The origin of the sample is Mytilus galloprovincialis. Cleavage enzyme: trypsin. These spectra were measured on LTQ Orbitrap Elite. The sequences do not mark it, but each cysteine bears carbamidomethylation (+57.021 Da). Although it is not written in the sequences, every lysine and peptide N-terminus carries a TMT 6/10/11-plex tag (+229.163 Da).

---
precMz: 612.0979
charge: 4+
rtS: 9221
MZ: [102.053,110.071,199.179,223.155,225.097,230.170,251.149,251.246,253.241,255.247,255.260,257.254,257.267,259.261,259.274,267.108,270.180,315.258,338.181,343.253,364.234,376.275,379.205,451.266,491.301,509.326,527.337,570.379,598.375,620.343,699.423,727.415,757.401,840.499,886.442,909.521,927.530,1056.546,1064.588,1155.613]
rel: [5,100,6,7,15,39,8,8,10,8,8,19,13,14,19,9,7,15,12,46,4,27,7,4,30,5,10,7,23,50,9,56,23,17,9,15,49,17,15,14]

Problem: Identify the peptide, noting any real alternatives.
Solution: IPSAELSHLIVGLEHEDK [0.99]

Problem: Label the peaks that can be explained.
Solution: 376.275 = y_1 +K; 491.301 = y_2 +D; 620.343 = y_3 +E; 757.401 = y_4 +H; 379.205 = y_4++; 886.442 = y_5 +E; 1056.546 = y_7 +GL; 1155.613 = y_8 +V; 343.253 = b_1 +I; 527.337 = b_3 +PS; 598.375 = b_4 +A; 727.415 = b_5 +E; 840.499 = b_6 +L; 927.530 = b_7 +S; 1064.588 = b_8 +H; 509.326 = b_3-H2O; 909.521 = b_7-H2O; 315.258 = a_1; 570.379 = a_4; 699.423 = a_5; 223.155 = int(HL-CO); 225.097 = int(SH); 251.149 = int(HL); 267.108 = int(EH); 270.180 = int(IVG); 338.181 = int(LSH); 364.234 = int(HLI); 451.266 = int(LSHL); 102.053 = immonium E; 110.071 = immonium H; 230.170 = cleaved tag

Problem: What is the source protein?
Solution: Vitellogenin domain-containing protein (MGAL_10B068583, A0A8B6DJL7), residues 1759 to 1776.

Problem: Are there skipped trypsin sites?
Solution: The peptide contains none.

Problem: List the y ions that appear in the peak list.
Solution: y1, y2, y3, y4, y5, y7 and y8.

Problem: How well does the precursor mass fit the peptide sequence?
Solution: Calc. m/z 612.0993, error -2.3 ppm.